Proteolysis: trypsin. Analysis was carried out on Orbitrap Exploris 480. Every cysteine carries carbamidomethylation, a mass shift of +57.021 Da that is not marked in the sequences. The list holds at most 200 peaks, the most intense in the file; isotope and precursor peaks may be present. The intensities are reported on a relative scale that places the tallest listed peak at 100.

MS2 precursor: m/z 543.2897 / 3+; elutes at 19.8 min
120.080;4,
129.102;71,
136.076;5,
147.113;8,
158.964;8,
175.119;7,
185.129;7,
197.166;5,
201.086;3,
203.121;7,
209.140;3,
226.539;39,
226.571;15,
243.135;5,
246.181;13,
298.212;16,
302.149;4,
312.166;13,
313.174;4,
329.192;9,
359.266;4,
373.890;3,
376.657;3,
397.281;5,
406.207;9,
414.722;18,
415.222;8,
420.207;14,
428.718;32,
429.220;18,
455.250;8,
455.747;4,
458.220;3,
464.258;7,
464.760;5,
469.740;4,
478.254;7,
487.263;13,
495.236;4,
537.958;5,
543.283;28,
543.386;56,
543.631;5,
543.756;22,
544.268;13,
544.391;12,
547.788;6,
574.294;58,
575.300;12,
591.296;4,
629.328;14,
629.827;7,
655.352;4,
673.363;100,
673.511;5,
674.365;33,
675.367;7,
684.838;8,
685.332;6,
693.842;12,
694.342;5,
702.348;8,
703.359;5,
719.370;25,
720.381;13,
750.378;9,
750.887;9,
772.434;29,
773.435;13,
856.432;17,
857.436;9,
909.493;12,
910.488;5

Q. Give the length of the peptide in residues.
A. It contains 15 residues.

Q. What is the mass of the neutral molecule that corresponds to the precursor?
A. Subtract 1.00728 from the m/z and multiply the result by 3: 1626.847 Da.

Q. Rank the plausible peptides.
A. KLEYGQHVVSGTPGR
Reliability: 99%
Other candidates: nothing close

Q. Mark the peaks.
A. 136.076 imm. Y; 175.119 y1; 243.135 int. LE; 312.166 y3-NH3; 329.192 y3; 420.207 b7-NH3++; 428.718 b7++; 429.220 b7++ 13C; 455.250 y9++; 455.747 y9++ 13C; 464.258 int. QHVV; 469.740 b8-NH3++; 478.254 b8++; 487.263 y5; 547.788 y11++; 574.294 y6; 575.300 y6 13C; 591.296 b11-NH3++; 629.328 y12++; 629.827 y12++ 13C; 655.352 y7-H2O; 673.363 y7; 674.365 y7 13C; 675.367 y7 13C2; 684.838 y13-H2O++; 693.842 y13++; 694.342 y13++ 13C; 702.348 b6-NH3; 719.370 b6; 750.378 y14++; 772.434 y8; 773.435 y8 13C; 856.432 b7; 857.436 b7 13C; 909.493 y9